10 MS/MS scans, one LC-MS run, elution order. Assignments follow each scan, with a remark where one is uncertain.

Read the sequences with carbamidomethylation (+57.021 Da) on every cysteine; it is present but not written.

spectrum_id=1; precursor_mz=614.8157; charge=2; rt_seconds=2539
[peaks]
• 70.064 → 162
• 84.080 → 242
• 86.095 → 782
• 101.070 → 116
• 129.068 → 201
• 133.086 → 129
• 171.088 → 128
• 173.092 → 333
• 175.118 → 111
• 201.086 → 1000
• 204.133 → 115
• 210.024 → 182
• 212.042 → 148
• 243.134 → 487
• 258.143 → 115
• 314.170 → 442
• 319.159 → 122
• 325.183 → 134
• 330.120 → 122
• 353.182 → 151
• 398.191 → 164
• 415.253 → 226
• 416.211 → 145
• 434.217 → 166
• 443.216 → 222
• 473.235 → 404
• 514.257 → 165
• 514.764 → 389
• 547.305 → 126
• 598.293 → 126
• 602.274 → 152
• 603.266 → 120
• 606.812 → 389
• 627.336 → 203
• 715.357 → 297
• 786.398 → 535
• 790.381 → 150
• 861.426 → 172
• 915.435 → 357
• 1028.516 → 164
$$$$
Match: AELEALEGPDGK
Confidence in the match: 90%
Marked peaks:
- 204.13: y2
- 319.16: y3
- 416.21: y4
- 473.24: y5
- 602.27: y6
- 715.36: y7
- 786.40: y8
- 915.44: y9
- 1028.52: y10
- 514.76: y10^2
- 201.09: b2
- 314.17: b3
- 443.22: b4
- 627.34: b6
- 173.09: a2
- 243.13: internal-EL
- 70.06: Imm-P
- 84.08: Imm-K-17
- 86.10: Imm-L/I

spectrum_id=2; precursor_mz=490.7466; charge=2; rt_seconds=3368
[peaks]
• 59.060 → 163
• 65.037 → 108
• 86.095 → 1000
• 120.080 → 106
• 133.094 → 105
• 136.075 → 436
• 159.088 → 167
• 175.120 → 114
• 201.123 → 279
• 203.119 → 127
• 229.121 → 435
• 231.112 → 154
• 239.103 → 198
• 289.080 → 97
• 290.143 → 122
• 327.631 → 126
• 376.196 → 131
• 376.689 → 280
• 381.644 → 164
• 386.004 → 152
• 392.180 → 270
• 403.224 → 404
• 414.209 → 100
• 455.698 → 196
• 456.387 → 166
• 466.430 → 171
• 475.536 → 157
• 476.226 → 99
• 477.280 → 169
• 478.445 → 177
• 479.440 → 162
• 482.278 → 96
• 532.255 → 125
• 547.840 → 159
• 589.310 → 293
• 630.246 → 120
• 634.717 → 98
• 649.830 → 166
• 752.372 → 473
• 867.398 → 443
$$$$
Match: LDYWIDR
Confidence in the match: 99%
Marked peaks:
- 175.12: y1
- 290.14: y2
- 403.22: y3
- 589.31: y4
- 752.37: y5
- 376.69: y5^2
- 867.40: y6
- 229.12: b2
- 392.18: b3
- 201.12: a2
- 86.10: Imm-L/I
- 136.08: Imm-Y

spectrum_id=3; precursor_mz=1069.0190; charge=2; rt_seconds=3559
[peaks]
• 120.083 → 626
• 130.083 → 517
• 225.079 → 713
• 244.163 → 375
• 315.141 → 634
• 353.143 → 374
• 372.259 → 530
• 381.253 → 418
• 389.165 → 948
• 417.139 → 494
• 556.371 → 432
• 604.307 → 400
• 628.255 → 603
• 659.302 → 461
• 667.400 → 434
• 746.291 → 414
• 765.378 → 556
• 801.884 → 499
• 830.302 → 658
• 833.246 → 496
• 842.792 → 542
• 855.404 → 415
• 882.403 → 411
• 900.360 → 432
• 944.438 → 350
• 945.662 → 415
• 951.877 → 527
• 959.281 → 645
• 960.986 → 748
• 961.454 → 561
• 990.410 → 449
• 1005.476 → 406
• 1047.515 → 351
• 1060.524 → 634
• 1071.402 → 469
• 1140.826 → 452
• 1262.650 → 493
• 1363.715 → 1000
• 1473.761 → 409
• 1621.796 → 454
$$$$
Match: TDATQEQTDVESFEALKPK
Confidence in the match: 90%
Marked peaks:
- 244.16: y2
- 372.26: y3
- 556.37: y5
- 1262.65: y11
- 1363.72: y12
- 960.99: y17^2
- 389.17: b4
- 990.41: b9
- 1473.76: y13-18
- 628.26: b6-18
- 1060.52: precursor-17^2
- 120.08: Imm-F

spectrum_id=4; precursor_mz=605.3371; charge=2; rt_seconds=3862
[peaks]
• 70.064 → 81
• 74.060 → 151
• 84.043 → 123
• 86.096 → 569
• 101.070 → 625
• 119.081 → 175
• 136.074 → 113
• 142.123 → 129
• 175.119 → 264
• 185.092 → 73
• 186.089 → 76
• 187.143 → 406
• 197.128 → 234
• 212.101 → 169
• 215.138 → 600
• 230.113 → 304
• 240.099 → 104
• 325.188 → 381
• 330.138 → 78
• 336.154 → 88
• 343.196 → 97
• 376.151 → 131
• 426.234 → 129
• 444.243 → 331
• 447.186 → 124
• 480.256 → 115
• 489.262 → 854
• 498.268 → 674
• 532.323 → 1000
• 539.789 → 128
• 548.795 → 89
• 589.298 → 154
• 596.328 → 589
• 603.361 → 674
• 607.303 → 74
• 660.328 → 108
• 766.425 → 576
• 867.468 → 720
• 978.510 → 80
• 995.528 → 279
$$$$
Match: LTQTYAPFLR
Confidence in the match: 99%
Marked peaks:
- 175.12: y1
- 532.32: y4
- 603.36: y5
- 766.43: y6
- 867.47: y7
- 995.53: y8
- 498.27: y8^2
- 548.80: y9^2
- 215.14: b2
- 343.20: b3
- 444.24: b4
- 607.30: b5
- 978.51: y8-17
- 489.26: y8-18^2
- 539.79: y9-18^2
- 197.13: b2-18
- 325.19: b3-18
- 426.23: b4-18
- 589.30: b5-18
- 660.33: b6-18
- 187.14: a2
- 596.33: precursor-18^2
- 212.10: internal-TQ-18
- 230.11: internal-TQ
- 336.15: internal-TYA
- 70.06: Imm-P
- 74.06: Imm-T
- 84.04: Imm-Q-17
- 86.10: Imm-L/I
- 101.07: Imm-Q
- 136.07: Imm-Y

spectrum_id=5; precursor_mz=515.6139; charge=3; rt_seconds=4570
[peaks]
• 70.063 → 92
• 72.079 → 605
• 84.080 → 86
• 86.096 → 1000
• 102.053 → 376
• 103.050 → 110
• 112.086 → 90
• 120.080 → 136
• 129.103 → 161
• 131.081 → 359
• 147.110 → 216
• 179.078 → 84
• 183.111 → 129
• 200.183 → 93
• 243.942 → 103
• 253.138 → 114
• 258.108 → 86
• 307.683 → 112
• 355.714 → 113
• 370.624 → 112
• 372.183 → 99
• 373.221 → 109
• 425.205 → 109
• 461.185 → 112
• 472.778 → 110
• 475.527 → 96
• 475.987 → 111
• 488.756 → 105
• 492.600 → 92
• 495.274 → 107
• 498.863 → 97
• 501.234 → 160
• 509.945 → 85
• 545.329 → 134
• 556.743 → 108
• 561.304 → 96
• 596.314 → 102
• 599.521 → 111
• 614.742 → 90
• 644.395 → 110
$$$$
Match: SALNDIEGTVELGVK
Confidence in the match: 90%
Marked peaks:
- 147.11: y1
- 545.33: y5
- 644.40: y6
- 373.22: y7^2
- 501.23: b5
- 129.10: y1-18
- 596.31: b6-18
- 131.08: a2
- 509.95: precursor-17^3
- 72.08: Imm-V
- 84.08: Imm-K-17
- 86.10: Imm-L/I
- 102.05: Imm-E

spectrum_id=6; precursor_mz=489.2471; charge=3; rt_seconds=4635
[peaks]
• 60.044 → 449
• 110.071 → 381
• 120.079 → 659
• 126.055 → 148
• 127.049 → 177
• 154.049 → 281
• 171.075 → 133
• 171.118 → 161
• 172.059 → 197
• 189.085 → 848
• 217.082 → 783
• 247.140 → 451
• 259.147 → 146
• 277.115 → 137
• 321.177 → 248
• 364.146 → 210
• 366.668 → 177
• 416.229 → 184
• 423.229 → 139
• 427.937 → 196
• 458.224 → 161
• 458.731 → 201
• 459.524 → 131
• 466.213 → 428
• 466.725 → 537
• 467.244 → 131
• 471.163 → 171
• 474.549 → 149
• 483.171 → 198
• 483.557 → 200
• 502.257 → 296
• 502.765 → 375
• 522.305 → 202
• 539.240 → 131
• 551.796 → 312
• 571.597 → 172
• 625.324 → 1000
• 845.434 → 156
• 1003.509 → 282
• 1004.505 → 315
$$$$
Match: SEFVASWHSFLR
Confidence in the match: 90%
Marked peaks:
- 522.31: y4
- 845.43: y6
- 423.23: y6^2
- 1003.51: y8
- 502.26: y8^2
- 551.80: y9^2
- 625.32: y10^2
- 217.08: b2
- 364.15: b3
- 321.18: y5-18^2
- 458.22: y7-17^2
- 60.04: a1
- 189.09: a2
- 110.07: Imm-H
- 120.08: Imm-F
- 1004.51: y8+i

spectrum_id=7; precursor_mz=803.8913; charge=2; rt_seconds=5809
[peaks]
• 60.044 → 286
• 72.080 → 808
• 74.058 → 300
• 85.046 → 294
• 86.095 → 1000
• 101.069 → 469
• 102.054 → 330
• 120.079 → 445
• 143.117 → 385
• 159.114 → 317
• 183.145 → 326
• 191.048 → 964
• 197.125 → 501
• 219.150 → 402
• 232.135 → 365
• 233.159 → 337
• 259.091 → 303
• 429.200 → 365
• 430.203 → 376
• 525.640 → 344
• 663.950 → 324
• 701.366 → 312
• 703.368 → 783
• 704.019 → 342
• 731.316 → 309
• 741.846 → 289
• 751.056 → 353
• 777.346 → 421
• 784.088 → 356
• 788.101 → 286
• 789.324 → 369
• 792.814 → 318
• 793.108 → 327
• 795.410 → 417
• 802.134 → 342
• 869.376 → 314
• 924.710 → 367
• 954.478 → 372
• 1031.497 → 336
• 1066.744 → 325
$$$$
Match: EEAVFEEIADELGR
Confidence in the match: 60%
Lower-ranked matches: anything else 40%
Marked peaks:
- 1031.50: y9
- 259.09: b2
- 429.20: b4
- 102.05: a1
- 72.08: Imm-V
- 86.10: Imm-L/I
- 120.08: Imm-F

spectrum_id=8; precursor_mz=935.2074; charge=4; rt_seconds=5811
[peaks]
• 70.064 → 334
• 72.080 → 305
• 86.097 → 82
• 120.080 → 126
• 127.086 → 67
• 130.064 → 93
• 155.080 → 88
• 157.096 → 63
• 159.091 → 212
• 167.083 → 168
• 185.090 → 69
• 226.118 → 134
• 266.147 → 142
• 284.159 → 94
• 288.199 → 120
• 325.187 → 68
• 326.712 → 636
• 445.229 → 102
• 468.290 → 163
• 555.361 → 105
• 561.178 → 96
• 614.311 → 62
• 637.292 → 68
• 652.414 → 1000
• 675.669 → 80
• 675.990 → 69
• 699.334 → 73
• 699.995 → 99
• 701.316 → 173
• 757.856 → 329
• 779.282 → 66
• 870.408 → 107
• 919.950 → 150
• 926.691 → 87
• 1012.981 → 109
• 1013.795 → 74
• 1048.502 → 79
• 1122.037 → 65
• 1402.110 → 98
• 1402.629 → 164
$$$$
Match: HAVHPGESM[Oxidation]GGPVELPQVWAFSADDGDPSVPGPILR
Confidence in the match: 85%
Lower-ranked matches: anything else 15%
Marked peaks:
- 288.20: y2
- 555.36: y5
- 652.41: y6
- 326.71: y6^2
- 468.29: y9^2
- 445.23: b4
- 701.32: b14^2
- 757.86: b15^2
- 870.41: b17^2
- 919.95: b18^2
- 1012.98: b19^2
- 675.67: b19^3
- 1048.50: b20^2
- 699.33: b20^3
- 1122.04: b21^2
- 1402.11: b27^2
- 127.09: internal-PG-28
- 155.08: internal-PG
- 157.10: internal-PS-28
- 167.08: internal-PS-18
- 185.09: internal-PS
- 226.12: internal-PQ
- 266.15: internal-PSV-18
- 284.16: internal-PSV
- 325.19: internal-PQV
- 70.06: Imm-P
- 72.08: Imm-V
- 86.10: Imm-L/I
- 120.08: Imm-F
- 159.09: Imm-W

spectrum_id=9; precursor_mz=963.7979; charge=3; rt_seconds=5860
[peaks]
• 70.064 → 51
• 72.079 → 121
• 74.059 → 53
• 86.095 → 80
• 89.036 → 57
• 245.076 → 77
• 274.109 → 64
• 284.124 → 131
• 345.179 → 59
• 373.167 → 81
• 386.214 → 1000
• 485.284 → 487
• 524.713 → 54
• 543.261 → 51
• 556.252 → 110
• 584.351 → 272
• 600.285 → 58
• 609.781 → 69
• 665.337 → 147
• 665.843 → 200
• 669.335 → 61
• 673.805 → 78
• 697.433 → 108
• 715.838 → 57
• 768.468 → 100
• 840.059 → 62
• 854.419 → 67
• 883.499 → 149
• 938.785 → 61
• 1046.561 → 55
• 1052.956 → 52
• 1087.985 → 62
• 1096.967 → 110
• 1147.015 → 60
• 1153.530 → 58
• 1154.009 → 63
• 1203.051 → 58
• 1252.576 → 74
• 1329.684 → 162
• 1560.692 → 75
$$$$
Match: GHDFVLNATFDEVDPADYDALVVPGGR
Confidence in the match: 90%
Marked peaks:
- 386.21: y4
- 485.28: y5
- 584.35: y6
- 697.43: y7
- 768.47: y8
- 883.50: y9
- 1046.56: y10
- 1329.68: y13
- 665.34: y13^2
- 556.25: b5
- 669.34: b6
- 854.42: b8
- 673.81: b12^2
- 1560.69: b14
- 1096.97: b20^2
- 1153.53: b21^2
- 1203.05: b22^2
- 1252.58: b23^2
- 543.26: b10-17^2
- 600.29: b11-18^2
- 1052.96: b19-17^2
- 245.08: internal-DE
- 284.12: internal-DPA
- 70.06: Imm-P
- 72.08: Imm-V
- 74.06: Imm-T
- 86.10: Imm-L/I
- 665.84: y13^2+i

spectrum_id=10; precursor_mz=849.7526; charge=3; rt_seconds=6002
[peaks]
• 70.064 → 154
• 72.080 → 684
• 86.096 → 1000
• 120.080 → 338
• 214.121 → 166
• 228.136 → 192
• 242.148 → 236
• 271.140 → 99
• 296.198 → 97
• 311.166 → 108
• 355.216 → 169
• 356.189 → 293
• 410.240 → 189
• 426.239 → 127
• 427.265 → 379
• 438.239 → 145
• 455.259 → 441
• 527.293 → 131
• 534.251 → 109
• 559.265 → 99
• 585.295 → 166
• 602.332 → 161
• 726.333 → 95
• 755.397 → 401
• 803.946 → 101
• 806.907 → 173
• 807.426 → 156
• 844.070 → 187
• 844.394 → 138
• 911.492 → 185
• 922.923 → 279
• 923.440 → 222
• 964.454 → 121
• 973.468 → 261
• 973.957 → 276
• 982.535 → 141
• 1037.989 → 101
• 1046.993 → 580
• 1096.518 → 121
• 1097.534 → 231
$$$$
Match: AGLNVFTGEVEDAFDAGVVETAHAK
Confidence in the match: 90%
Marked peaks:
- 426.24: y4
- 527.29: y5
- 755.40: y7
- 911.49: y9
- 982.54: y10
- 1097.53: y11
- 922.92: y18^2
- 973.47: y19^2
- 1046.99: y20^2
- 1096.52: y21^2
- 242.15: b3
- 356.19: b4
- 455.26: b5
- 602.33: b6
- 964.45: y19-18^2
- 1037.99: y20-18^2
- 438.24: b5-17
- 585.30: b6-17
- 427.27: a5
- 844.07: precursor-17^3
- 72.08: Imm-V
- 86.10: Imm-L/I
- 120.08: Imm-F

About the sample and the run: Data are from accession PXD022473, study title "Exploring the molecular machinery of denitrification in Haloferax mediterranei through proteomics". Organism: Haloferax mediterranei ATCC 33500. The sample: strain: R-4 (ATCC 33500); material: membrane fraction (detergent micelles); genotype: wild type; treatment: anaerobic with 50 mM nitrate (denitrifying); time: 6 days anaerobic incubation; medium: 20% salt water with 0.5% yeast extract; extract: Triton X-100 solubilised membrane proteins; method: reversed-phase peptide LC, positive ESI QTOF, Auto MS/MS. The peptides result from digestion with trypsin. Frag. method: CID.